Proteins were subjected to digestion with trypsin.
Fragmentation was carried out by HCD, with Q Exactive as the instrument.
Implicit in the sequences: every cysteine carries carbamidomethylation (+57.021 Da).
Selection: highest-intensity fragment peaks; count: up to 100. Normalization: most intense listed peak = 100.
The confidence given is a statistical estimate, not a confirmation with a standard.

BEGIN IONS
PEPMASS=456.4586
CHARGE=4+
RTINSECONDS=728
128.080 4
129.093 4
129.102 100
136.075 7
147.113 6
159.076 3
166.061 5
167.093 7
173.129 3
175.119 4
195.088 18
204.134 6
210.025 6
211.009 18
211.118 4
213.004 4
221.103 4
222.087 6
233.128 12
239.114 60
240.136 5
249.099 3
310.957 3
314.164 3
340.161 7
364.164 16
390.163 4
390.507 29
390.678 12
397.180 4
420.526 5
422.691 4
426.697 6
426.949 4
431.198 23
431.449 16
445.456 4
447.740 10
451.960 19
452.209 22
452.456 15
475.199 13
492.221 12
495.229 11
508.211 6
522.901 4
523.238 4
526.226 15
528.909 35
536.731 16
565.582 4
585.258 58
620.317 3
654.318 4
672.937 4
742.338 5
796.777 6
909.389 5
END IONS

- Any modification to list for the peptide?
  No modification to report.

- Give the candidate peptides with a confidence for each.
  THTGEKPYECKQCGK, 0.90 or THTGEKPYECQKCGK, 0.05
More than one sequence is compatible with the scan.

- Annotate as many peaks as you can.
  129.10 [y1-H2O], 136.08 [Imm-Y], 147.11 [y1], 159.08 [internal TG], 204.13 [y2], 211.12 [a2], 221.10 [b2-H2O], 239.11 [b2], 340.16 [b3], 364.16 [y3], 390.16 [internal PYE], 390.51 [y9³⁺], 390.68 [y6²⁺], 397.18 [b4], 431.20 [y14⁴⁺], 431.45 [y14⁴⁺ 13C], 451.96 [parent-H2O⁴⁺], 452.21 [parent-NH3⁴⁺], 452.46 [parent-NH3⁴⁺ 13C], 475.20 [y4-NH3], 492.22 [y4], 495.23 [y12³⁺], 508.21 [b5-H2O], 526.23 [b5], 528.91 [y13³⁺], 536.73 [y8²⁺], 585.26 [y9²⁺], 620.32 [y5], 654.32 [b6], 742.34 [y12²⁺], 909.39 [y7]